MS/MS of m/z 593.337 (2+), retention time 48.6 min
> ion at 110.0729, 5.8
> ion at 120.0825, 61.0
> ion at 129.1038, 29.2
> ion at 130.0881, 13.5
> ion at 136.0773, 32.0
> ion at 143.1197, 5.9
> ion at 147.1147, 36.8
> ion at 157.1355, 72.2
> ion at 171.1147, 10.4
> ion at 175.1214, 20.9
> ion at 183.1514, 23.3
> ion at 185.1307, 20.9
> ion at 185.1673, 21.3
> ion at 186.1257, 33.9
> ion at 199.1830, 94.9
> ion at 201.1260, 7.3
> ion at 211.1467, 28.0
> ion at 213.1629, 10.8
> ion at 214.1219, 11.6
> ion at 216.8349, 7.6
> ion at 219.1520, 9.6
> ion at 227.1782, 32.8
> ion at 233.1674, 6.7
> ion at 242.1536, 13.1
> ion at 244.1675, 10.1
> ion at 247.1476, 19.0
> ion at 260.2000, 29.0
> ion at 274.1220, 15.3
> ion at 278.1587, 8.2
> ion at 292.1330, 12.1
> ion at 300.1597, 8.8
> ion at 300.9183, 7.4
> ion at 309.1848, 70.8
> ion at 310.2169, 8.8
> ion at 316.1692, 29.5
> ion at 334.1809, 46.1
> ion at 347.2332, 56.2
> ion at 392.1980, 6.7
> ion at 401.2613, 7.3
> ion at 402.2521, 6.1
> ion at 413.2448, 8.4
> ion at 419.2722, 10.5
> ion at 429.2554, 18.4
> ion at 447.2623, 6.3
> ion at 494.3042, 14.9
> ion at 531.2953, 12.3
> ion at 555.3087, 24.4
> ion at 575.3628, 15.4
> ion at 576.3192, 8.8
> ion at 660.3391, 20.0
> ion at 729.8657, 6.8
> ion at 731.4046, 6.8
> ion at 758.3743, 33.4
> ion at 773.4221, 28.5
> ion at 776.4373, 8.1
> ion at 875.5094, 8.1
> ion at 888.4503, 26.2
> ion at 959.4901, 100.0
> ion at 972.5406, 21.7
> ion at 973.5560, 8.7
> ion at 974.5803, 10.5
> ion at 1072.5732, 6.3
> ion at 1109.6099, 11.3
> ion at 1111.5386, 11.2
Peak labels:
175.1214  y1 +R
402.2521  y3 +IN
531.2953  y4 +E
660.3391  y5 +E
773.4221  y6 +L
888.4503  y7 +D
959.4901  y8 +A
1072.5732  y9 +I
227.1782  b2 +LI
413.2448  b4 +AD
199.1830  a2
300.1597  IAD internal
Proposed peptide: LIADLEEINR, 99%
PTMs: none
Monoisotopic mass: 1184.6401 Da
Bond coverage: 8 of 9
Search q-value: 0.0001
Neutral mass: 1184.659 Da
Stretches of unproven order: I8-N9

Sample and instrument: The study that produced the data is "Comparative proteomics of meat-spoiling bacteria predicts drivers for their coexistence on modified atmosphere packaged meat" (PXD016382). Sample details: material: bacterial cells; medium: meat simulation medium; time: exponential growth phase. Protein digestion was performed with trypsin. The spectra come from Q Exactive HF-X, and fragmentation was by HCD.